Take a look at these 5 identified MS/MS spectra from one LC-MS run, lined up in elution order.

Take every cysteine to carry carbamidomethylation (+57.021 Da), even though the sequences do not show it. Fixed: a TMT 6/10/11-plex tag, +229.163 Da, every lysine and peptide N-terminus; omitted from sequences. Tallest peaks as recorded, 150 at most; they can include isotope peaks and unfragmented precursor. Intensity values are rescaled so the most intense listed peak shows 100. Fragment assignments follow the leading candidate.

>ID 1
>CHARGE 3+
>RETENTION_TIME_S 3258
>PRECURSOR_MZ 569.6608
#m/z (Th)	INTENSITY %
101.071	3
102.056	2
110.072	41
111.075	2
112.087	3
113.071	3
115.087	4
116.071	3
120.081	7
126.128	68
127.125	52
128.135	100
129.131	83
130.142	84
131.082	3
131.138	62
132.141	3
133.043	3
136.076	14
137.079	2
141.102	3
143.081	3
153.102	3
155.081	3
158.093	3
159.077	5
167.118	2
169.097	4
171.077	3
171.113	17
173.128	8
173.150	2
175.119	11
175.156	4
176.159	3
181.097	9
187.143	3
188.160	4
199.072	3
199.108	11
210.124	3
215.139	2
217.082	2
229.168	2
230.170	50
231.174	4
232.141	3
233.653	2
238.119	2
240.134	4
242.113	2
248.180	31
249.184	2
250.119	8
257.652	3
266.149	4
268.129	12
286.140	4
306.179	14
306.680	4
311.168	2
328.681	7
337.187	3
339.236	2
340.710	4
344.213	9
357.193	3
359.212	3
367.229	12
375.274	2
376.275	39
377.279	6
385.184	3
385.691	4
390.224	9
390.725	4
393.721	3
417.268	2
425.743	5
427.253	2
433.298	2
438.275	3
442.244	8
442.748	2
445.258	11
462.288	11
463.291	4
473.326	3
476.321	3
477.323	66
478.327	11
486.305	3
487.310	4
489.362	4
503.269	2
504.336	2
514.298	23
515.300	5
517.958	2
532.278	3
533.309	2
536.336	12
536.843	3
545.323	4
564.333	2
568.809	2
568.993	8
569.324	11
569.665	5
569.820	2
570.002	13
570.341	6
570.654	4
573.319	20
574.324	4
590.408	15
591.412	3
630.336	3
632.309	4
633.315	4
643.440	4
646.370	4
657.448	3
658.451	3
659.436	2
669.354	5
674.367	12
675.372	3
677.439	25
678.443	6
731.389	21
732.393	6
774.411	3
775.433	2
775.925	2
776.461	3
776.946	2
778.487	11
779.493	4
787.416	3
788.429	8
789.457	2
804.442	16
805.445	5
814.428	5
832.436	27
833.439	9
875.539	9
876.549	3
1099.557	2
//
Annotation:
  376.275 y(1) +K
  477.323 y(2) +T
  590.408 y(3) +I
  677.439 y(4) +S
  778.487 y(5) +T
  875.539 y(6) +P
  438.275 y(6)++
  344.213 b(1) +N
  445.258 b(2) +T
  573.319 b(3) +Q
  674.367 b(4) +T
  731.389 b(5) +G
  832.436 b(6) +T
  427.253 b(2)-H2O
  814.428 b(6)-H2O
  1099.557 b(9)-H2O
  417.268 a(2)
  545.323 a(3)
  646.370 a(4)
  804.442 a(6)
  268.129 internal-PTS-H2O
  286.140 internal-PTS
  101.071 immonium Q
  230.170 whole tag
  126.128 reporter ion
  127.125 reporter ion
  128.135 reporter ion
  129.131 reporter ion
  130.142 reporter ion
  131.138 reporter ion
  132.141 reporter ion isotope
  231.174 whole tag isotope
  377.279 y(1) isotope
  478.327 y(2) isotope
  574.324 b(3) isotope
  591.412 y(3) isotope
  675.372 b(4) isotope
  678.443 y(4) isotope
  732.393 b(5) isotope
  779.493 y(5) isotope
  805.445 a(6) isotope
  833.439 b(6) isotope
  876.549 y(6) isotope
Best hit: NTQTGTPTSITK 99%
Calculated mass: 1705.9616 Da; Neutral mass: 1705.961 Da

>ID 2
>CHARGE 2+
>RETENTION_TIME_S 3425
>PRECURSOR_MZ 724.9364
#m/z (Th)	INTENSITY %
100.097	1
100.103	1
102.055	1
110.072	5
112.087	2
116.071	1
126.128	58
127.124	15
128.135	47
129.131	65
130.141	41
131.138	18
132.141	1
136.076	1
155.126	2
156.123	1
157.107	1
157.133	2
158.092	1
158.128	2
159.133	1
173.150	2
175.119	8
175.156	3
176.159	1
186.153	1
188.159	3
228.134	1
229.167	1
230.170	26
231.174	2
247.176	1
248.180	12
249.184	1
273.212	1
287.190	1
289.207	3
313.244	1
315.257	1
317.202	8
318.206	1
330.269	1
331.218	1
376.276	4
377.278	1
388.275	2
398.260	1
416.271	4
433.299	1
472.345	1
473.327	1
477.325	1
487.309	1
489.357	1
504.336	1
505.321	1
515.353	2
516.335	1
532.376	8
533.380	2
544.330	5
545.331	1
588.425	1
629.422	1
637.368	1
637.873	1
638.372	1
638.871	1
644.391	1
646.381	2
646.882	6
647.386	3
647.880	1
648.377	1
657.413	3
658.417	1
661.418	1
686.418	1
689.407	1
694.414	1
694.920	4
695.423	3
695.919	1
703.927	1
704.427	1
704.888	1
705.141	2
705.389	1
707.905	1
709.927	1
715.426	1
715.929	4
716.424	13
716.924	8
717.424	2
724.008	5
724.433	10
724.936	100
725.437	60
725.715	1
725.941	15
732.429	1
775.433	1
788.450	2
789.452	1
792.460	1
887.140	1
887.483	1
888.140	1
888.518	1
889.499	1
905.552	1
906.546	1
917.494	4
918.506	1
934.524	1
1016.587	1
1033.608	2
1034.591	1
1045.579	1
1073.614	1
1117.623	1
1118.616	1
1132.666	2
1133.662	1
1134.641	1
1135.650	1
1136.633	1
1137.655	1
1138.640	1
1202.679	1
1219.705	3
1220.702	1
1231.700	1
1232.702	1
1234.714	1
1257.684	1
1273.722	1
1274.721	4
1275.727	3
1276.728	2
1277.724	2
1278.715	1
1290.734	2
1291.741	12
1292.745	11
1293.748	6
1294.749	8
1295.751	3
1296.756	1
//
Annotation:
  175.119 y(1) +R
  532.376 y(2) +K
  661.418 y(3) +E
  792.460 y(4) +M
  1033.608 y(6) +QL
  1132.666 y(7) +V
  317.202 b(1) +S
  416.271 b(2) +V
  544.330 b(3) +Q
  657.413 b(4) +L
  788.450 b(5) +M
  917.494 b(6) +E
  157.107 y(1)-H2O
  158.092 y(1)-NH3
  515.353 y(2)-NH3
  644.391 y(3)-NH3
  775.433 y(4)-NH3
  888.518 y(5)-NH3
  398.260 b(2)-H2O
  289.207 a(1)
  388.275 a(2)
  516.335 a(3)
  629.422 a(4)
  889.499 a(6)
  715.929 p-H2O++
  716.424 p-NH3++
  724.936 p++
  102.055 immonium E
  112.087 immonium R-NH3
  230.170 whole tag
  126.128 reporter ion
  127.124 reporter ion
  128.135 reporter ion
  129.131 reporter ion
  130.141 reporter ion
  131.138 reporter ion
  132.141 reporter ion isotope
  231.174 whole tag isotope
  318.206 b(1) isotope
  533.380 y(2) isotope
  545.331 b(3) isotope
  658.417 b(4) isotope
  716.924 p-NH3++ isotope
  717.424 p-NH3++ 2nd isotope
  725.437 p++ isotope
  725.941 p++ 2nd isotope
  789.452 b(5) isotope
  1133.662 y(7) isotope
Best hit: SVQLMEKR 99%
Calculated mass: 1447.8587 Da; Neutral mass: 1447.858 Da

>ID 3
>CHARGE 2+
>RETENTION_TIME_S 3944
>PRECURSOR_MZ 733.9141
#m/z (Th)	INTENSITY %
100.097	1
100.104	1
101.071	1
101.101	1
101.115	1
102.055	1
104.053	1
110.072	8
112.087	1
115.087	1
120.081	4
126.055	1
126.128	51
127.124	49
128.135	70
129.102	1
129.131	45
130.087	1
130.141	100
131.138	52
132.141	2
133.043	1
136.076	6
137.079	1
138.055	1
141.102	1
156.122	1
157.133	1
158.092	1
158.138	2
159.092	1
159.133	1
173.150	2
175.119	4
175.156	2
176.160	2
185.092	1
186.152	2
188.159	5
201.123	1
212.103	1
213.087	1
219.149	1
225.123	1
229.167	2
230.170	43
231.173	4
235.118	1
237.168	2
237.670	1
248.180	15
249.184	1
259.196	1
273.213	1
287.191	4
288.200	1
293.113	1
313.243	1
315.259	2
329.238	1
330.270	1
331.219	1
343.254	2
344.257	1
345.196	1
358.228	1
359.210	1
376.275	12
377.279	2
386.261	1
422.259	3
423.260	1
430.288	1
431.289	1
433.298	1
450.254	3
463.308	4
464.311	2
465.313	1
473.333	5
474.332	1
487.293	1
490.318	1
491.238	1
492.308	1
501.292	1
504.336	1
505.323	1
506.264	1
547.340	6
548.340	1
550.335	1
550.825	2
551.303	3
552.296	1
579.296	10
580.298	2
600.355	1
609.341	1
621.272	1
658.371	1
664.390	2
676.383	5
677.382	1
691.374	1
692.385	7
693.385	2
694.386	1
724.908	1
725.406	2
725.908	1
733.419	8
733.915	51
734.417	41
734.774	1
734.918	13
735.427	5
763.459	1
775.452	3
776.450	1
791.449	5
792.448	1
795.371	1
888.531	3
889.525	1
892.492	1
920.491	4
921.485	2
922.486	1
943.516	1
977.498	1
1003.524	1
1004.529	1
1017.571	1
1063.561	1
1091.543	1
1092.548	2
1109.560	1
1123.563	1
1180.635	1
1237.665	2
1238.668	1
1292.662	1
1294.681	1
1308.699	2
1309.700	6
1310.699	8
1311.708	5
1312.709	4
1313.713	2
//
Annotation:
  376.275 y(1) +K
  490.318 y(2) +N
  547.340 y(3) +G
  676.383 y(4) +E
  775.452 y(5) +V
  888.531 y(6) +L
  1017.571 y(7) +E
  1180.635 y(8) +Y
  287.191 b(1) +G
  450.254 b(2) +Y
  579.296 b(3) +E
  692.385 b(4) +L
  791.449 b(5) +V
  920.491 b(6) +E
  1091.543 b(8) +GN
  658.371 y(4)-H2O
  259.196 a(1)
  422.259 a(2)
  551.303 a(3)
  664.390 a(4)
  763.459 a(5)
  892.492 a(6)
  1063.561 a(8)
  724.908 p-H2O++
  725.406 p-NH3++
  733.915 p++
  102.055 immonium E
  136.076 immonium Y
  230.170 whole tag
  126.128 reporter ion
  127.124 reporter ion
  128.135 reporter ion
  129.131 reporter ion
  130.141 reporter ion
  131.138 reporter ion
  132.141 reporter ion isotope
  137.079 immonium Y isotope
  231.173 whole tag isotope
  377.279 y(1) isotope
  423.260 a(2) isotope
  548.340 y(3) isotope
  580.298 b(3) isotope
  677.382 y(4) isotope
  693.385 b(4) isotope
  694.386 b(4) 2nd isotope
  725.908 p-NH3++ isotope
  734.417 p++ isotope
  734.918 p++ 2nd isotope
  776.450 y(5) isotope
  792.448 b(5) isotope
Best hit: GYELVEGNK 99%
Calculated mass: 1465.8182 Da; Neutral mass: 1465.814 Da

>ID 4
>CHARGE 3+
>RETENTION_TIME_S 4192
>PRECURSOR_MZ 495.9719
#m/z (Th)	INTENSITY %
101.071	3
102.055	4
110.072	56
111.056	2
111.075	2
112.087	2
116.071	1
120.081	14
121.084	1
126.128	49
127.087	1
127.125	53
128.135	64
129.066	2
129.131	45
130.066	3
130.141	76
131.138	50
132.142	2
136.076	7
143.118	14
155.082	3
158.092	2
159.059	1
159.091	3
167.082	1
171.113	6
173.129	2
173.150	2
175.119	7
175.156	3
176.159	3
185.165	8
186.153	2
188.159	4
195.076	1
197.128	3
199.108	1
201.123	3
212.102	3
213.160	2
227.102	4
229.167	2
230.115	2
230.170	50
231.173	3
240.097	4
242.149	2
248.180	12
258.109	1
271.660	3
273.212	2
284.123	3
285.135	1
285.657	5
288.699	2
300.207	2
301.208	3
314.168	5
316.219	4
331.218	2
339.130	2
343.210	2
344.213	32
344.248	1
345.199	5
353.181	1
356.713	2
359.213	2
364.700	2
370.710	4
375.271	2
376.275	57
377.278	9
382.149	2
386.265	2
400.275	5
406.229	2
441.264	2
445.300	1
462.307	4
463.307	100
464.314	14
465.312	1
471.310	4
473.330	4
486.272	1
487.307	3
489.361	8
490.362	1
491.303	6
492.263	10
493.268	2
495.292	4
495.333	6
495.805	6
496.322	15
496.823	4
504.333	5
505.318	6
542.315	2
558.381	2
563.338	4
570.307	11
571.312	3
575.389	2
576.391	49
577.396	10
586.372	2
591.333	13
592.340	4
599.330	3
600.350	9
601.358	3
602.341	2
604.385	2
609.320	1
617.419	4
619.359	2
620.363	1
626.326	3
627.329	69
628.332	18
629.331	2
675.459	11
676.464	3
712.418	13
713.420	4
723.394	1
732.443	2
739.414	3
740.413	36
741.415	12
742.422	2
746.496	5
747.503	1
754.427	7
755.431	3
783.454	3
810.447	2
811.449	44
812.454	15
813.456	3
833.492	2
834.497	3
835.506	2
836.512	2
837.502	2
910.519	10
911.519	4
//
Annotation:
  376.275 y(1) +K
  463.307 y(2) +S
  576.391 y(3) +I
  288.699 y(3)++
  675.459 y(4) +V
  746.496 y(5) +A
  344.213 b(1) +N
  441.264 b(2) +P
  570.307 b(3) +E
  627.329 b(4) +G
  740.413 b(5) +I
  811.449 b(6) +A
  910.519 b(7) +V
  445.300 y(2)-H2O
  558.381 y(3)-H2O
  563.338 y(9)-NH3++
  609.320 b(4)-H2O
  723.394 b(5)-NH3
  316.219 a(1)
  542.315 a(3)
  712.418 a(5)
  783.454 a(6)
  143.118 internal-GI-CO
  171.113 internal-GI
  173.129 internal-IS-CO
  185.165 internal-VI-CO
  199.108 internal-PE-CO
  201.123 internal-IS
  213.160 internal-VI
  227.102 internal-PE
  242.149 internal-GIA
  284.123 internal-PEG
  102.055 immonium E
  230.170 whole tag
  126.128 reporter ion
  127.125 reporter ion
  128.135 reporter ion
  129.131 reporter ion
  130.141 reporter ion
  131.138 reporter ion
  132.142 reporter ion isotope
  231.173 whole tag isotope
  377.278 y(1) isotope
  464.314 y(2) isotope
  571.312 b(3) isotope
  577.396 y(3) isotope
  628.332 b(4) isotope
  629.331 b(4) 2nd isotope
  676.464 y(4) isotope
  713.420 a(5) isotope
  741.415 b(5) isotope
  742.422 b(5) 2nd isotope
  747.503 y(5) isotope
  812.454 b(6) isotope
  813.456 b(6) 2nd isotope
  911.519 b(7) isotope
Best hit: NPEGIAVISK 99%
Calculated mass: 1484.8968 Da; Neutral mass: 1484.894 Da

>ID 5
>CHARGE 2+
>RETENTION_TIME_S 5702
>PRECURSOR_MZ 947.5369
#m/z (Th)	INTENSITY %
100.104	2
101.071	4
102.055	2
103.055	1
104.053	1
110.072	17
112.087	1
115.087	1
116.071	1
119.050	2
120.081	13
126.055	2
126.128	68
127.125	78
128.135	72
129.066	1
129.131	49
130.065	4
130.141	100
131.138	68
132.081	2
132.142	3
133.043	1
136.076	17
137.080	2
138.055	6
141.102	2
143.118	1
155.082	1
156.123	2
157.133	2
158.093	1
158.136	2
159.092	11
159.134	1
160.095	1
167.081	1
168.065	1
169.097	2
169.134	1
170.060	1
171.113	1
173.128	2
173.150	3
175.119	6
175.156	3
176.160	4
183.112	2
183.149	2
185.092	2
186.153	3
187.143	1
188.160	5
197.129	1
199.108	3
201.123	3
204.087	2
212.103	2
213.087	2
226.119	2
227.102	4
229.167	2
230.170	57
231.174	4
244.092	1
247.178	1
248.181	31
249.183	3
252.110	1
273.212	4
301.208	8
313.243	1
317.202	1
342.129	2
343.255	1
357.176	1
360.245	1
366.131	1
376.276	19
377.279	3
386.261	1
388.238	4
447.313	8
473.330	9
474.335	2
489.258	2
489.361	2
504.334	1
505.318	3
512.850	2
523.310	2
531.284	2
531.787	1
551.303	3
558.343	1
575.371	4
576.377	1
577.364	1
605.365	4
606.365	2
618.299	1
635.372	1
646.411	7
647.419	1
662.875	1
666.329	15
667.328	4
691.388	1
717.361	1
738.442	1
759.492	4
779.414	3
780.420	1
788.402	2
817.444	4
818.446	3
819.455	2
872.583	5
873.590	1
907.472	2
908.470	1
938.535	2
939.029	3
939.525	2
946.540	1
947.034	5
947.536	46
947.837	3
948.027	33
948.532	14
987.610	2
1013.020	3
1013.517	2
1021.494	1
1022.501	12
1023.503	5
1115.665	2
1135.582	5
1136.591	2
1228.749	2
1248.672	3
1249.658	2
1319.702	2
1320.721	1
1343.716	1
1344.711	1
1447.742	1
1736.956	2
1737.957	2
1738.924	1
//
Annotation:
  376.276 y(1) +K
  447.313 y(2) +A
  575.371 y(3) +Q
  646.411 y(4) +A
  759.492 y(5) +L
  872.583 y(6) +L
  987.610 y(7) +D
  1115.665 y(8) +Q
  1228.749 y(9) +L
  301.208 b(1) +A
  388.238 b(2) +S
  551.303 b(3) +Y
  666.329 b(4) +D
  779.414 b(5) +L
  907.472 b(6) +Q
  1022.501 b(7) +D
  1135.582 b(8) +L
  1248.672 b(9) +L
  1319.702 b(10) +A
  273.212 a(1)
  360.245 a(2)
  523.310 a(3)
  938.535 p-H2O++
  947.536 p++
  357.176 internal-DLQ
  366.131 internal-SYD
  101.071 immonium Q
  136.076 immonium Y
  230.170 whole tag
  126.128 reporter ion
  127.125 reporter ion
  128.135 reporter ion
  129.131 reporter ion
  130.141 reporter ion
  131.138 reporter ion
  132.142 reporter ion isotope
  137.080 immonium Y isotope
  231.174 whole tag isotope
  377.279 y(1) isotope
  576.377 y(3) isotope
  647.419 y(4) isotope
  667.328 b(4) isotope
  780.420 b(5) isotope
  873.590 y(6) isotope
  908.470 b(6) isotope
  1023.503 b(7) isotope
  1136.591 b(8) isotope
Best hit: ASYDLQDLLAQAK 99%
Calculated mass: 1893.0613 Da; Neutral mass: 1893.059 Da

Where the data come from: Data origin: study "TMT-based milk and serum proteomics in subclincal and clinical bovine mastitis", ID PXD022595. Organism(s): Bos taurus. BCA protein assay; 35 µg protein reduced (DTT), alkylated (IAA), acetone-precipitated, trypsin-digested; TMT sixplex labelling with pooled internal standard; DDA LC-MS/MS on Q Exactive. Conditions of this sample: material: serum. The proteins underwent trypsin digestion. Data were collected on Q Exactive.